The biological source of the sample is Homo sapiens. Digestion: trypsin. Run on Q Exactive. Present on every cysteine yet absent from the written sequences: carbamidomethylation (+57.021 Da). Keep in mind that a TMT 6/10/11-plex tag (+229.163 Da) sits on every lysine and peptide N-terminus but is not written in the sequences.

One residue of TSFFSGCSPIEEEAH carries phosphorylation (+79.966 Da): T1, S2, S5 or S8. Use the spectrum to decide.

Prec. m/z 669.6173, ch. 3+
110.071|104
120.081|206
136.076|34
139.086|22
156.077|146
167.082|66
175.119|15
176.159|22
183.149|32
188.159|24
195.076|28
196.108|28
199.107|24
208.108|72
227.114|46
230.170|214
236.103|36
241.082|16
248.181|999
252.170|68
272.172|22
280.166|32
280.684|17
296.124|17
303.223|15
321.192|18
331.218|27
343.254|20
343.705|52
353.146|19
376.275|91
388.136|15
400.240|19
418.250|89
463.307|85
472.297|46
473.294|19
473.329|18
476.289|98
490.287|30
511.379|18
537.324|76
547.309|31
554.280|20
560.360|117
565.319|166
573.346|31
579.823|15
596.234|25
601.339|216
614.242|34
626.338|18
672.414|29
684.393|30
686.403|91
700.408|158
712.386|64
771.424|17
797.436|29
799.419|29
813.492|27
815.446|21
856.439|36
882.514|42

What is seen for b(5) at 799.419 and b(6) at 856.439 fits S8 and does not fit S5. Evidence: b(2) at 418.250, b(3) at 565.319 and b(4) at 712.386. Fits S8. Does not fit S2. Ion evidence (b(2) at 418.250, b(3) at 565.319 and b(4) at 712.386) fits S8, not T1. Assigned site S8: TSFFSGCS[+79.9663]PIEEEAH.

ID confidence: very high, 99%
Peak assignments: {"156.077": "y(1)", "227.114": "y(2)", "614.242": "y(5)", "331.218": "b(1)", "418.250": "b(2)", "565.319": "b(3)", "712.386": "b(4)", "799.419": "b(5)", "856.439": "b(6)", "596.234": "y(5)-H2O", "400.240": "b(2)-H2O", "547.309": "b(3)-H2O", "303.223": "a(1)", "537.324": "a(3)", "684.393": "a(4)", "771.424": "a(5)", "388.136": "EEE internal", "110.071": "imm. H", "120.081": "imm. F", "230.170": "tag ion"}